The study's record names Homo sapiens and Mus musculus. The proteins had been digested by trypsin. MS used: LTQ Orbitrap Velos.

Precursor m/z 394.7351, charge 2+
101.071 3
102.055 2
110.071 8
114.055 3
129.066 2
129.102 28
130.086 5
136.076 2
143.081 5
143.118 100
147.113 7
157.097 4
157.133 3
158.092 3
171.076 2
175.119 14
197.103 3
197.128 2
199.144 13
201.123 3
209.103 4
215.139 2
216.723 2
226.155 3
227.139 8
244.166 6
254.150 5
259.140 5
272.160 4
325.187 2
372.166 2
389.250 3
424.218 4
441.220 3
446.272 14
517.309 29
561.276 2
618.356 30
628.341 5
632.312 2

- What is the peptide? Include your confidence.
  #1 [+57.0215]-LTAGLTR 90%

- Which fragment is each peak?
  {"143.12": "a(1)", "618.36": "y(6)", "517.31": "y(5)", "446.27": "y(4)", "175.12": "y(1)", "244.17": "a(2)", "259.14": "y(2)-NH3", "254.15": "b(2)-H2O", "272.16": "b(2)", "101.07": "int(AG-CO)", "389.25": "y(3)", "158.09": "y(1)-NH3", "129.07": "int(AG)", "197.13": "int(LT-H2O)", "215.14": "int(LT)", "325.19": "b(3)-H2O"}

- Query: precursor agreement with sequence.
  Referenced to the computed m/z of 394.7349, the error is +0.6 ppm.

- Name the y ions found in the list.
  y1, y3, y4, y5 and y6.

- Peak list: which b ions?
  b2.

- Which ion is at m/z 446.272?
  m/z 446.272 is assigned as y(4), that is, the last 4 residues (GLTR), charge 1+.